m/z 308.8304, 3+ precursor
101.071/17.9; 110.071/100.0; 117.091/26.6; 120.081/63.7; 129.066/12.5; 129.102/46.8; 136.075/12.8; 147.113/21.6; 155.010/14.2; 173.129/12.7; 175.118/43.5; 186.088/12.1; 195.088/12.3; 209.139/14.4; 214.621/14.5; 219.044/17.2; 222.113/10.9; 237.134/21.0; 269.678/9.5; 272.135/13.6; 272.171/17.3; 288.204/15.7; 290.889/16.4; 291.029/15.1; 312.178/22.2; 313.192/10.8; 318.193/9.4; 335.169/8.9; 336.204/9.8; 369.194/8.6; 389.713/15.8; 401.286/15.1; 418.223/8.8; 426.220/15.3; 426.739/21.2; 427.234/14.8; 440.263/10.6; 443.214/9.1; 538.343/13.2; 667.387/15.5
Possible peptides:
1. RDPLHMR (confidence 0.80)
Neutral mass: 923.469 Da
Marked peaks:
  110.071 immonium H
  175.118 y1
  222.113 y3(2+)
  272.135 b2
  369.194 b3
  443.214 y3

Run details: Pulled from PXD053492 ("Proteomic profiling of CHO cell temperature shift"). Organism: Cricetulus griseus. Sample conditions: strain: CHO-K1 (monoclonal antibody producing); material: cells; medium: SFM-II; treatment: temperature shift to 31 °C. Digestion enzyme: trypsin. The measurements used Orbitrap Eclipse as the mass spectrometer and HCD for fragmentation.